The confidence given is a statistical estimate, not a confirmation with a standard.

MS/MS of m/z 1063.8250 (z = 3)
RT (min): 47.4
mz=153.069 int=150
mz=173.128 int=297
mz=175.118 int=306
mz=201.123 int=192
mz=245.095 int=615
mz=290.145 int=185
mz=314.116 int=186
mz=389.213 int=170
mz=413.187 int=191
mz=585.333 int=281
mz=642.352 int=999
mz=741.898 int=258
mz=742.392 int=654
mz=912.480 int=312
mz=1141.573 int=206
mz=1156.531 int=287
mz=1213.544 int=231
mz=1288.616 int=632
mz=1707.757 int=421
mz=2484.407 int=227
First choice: TSVVFHQLGTAM[Oxidation]PM[Oxidation]SVEEGPEC[Carbamidomethyl]QGPVVDR [fairly confident, 90%]
Share of listed intensity explained: 65%; Bonds covered: 10 of 28; From protein: DNA-directed RNA polymerase I subunit RPA12 (POLR1H, Q9P1U0); Residues: 57-85; Organism: Homo sapiens; Observed mass: 3188.453 Da
Marked peaks:
- y1, 175.118
- internal M[Oxidation]P, 245.095
- y2, 290.145
- y3, 389.213
- internal FHQ, 413.187
- y5, 585.333
- y6, 642.352
- b8, 912.480
- b11, 1141.573
- y10, 1156.531
- y11, 1213.544
- b12, 1288.616

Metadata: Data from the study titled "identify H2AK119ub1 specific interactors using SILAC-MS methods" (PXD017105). The biological material was derived from Homo sapiens. Conditions of this sample: strain: HEK293T; material: nuclear extract pull-down; extract: mononucleosome pull-down, in-gel digest; bait: H2AK119ub1 mononucleosome and unmodified H2A mononucleosome mixed. For digestion, trypsin was used. The mass spectrometer used was Q Exactive, with HCD as the fragmentation method.